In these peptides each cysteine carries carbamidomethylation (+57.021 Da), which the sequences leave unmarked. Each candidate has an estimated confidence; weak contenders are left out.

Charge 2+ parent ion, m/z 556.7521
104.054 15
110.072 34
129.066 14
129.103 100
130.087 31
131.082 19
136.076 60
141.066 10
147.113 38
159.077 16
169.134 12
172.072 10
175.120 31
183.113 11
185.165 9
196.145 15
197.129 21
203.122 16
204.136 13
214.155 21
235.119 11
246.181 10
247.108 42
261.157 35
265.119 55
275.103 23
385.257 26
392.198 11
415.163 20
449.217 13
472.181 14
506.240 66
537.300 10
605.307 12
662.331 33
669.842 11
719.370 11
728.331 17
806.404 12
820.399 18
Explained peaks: 104.054 Imm-M; 129.103 y1-H2O; 130.087 y1-NH3; 131.082 int. GT-CO; 136.076 Imm-Y; 141.066 int. GT-H2O; 147.113 y1; 159.077 int. GT; 204.136 y2; 261.157 y3; 265.119 a2; 275.103 b2-H2O; 392.198 y4; 449.217 y5; 506.240 y6; 605.307 y7; 662.331 y8; 820.399 y10
Proposed sequence: EYGTGVGGMGGK (90%)
Theoretical neutral mass: 1111.4968 Da
Backbone bonds with an ion: 9 of 11
From protein: Small ribosomal subunit protein mS42 (rsm26, Q7S2H6)
Residues: 265-276
Species: Neurospora crassa
Order not fixed by the main ion series: E1-Y2, G3-T4

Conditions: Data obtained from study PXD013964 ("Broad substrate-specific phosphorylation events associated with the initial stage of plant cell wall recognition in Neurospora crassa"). Organism: Neurospora crassa. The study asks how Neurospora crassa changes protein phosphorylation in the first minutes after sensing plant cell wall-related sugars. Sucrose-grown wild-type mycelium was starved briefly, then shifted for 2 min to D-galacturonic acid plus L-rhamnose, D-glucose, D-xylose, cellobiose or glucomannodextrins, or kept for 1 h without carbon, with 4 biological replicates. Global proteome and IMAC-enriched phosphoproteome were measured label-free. Experimental condition: strain: FGSC 2489; genotype: wild type; medium: Vogel's salts, pre-grown on 2% sucrose; treatment: D-galacturonic acid + L-rhamnose; dose: 1 mM each; time: 2 minute. enzyme=trypsin. Acquisition instrument: Q Exactive.